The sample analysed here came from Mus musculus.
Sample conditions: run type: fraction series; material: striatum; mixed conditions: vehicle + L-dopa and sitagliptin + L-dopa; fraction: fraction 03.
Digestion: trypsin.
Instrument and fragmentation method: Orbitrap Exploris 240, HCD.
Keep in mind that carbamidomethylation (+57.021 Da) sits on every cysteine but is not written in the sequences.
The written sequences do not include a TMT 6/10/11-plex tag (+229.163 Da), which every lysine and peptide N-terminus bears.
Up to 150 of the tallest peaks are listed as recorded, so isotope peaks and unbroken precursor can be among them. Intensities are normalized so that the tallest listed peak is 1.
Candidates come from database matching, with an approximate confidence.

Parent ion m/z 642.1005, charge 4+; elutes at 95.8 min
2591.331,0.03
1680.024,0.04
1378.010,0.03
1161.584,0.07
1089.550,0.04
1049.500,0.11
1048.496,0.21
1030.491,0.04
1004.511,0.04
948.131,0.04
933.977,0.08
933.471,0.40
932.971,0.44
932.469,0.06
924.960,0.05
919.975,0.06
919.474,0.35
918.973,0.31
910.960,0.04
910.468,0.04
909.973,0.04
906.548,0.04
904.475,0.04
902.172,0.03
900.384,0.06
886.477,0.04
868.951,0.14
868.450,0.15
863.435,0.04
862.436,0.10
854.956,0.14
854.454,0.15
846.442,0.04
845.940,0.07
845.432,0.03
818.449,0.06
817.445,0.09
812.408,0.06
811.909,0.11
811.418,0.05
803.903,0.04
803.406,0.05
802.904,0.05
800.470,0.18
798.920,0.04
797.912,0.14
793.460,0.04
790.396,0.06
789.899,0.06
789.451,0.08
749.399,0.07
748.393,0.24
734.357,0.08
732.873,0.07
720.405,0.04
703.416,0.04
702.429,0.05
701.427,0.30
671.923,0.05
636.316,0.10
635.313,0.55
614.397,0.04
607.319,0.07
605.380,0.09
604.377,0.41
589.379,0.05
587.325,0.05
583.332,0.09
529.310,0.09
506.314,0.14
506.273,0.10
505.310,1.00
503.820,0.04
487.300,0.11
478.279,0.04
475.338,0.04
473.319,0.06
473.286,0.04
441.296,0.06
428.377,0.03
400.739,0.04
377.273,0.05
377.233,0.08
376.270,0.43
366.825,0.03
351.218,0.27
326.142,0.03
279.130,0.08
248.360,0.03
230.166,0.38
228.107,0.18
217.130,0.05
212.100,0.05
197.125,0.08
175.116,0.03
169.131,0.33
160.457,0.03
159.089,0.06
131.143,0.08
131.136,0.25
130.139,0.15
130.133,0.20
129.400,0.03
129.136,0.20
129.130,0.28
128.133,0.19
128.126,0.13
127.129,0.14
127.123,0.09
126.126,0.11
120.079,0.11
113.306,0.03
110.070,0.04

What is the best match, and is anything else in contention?
FEELNADLFRGTLEPVEK (very likely)

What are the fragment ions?
imm(F) at 120.079, tag reporter at 126.126, tag reporter at 127.123, tag reporter at 127.129, tag reporter at 128.126, tag reporter at 128.133, tag reporter at 129.130, tag reporter at 129.136, tag reporter at 130.133, tag reporter at 130.139, tag reporter at 131.136, tag reporter at 131.143, int. PV-CO at 169.131, int. PV at 197.125, intact tag at 230.166, y4^2+ at 351.218, y1 at 376.270, b1 at 377.233, y1 M+1 at 377.273, a2 at 478.279, y2-H2O at 487.300, y2 at 505.310, b2 at 506.273, y2 M+1 at 506.314, y3 at 604.377, y3 M+1 at 605.380, a3 at 607.319, b3 at 635.313, b3 M+1 at 636.316, y4 at 701.427, y4 M+1 at 702.429, a4 at 720.405, b10^2+ at 732.873, b4 at 748.393, b4 M+1 at 749.399, b12-H2O^2+ at 802.904, b12-H2O^2+ M+1 at 803.406, b12-H2O^2+ M+2 at 803.903, b12^2+ at 811.909, b12^2+ M+1 at 812.408, b5 at 862.436, b5 M+1 at 863.435, b13^2+ at 868.450, b13^2+ M+1 at 868.951, b14^2+ at 932.971, b14^2+ M+1 at 933.471, b14^2+ M+2 at 933.977, b7-H2O at 1030.491, b7 at 1048.496, b7 M+1 at 1049.500, b8 at 1161.584

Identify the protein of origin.
Heat shock-related 70 kDa protein 2 (Hspa2, P17156), residues 305 to 322; number of other genes with the same peptide: 1.

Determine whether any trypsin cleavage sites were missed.
1 found, after R10.

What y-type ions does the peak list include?
y1, y2, y3 and y4.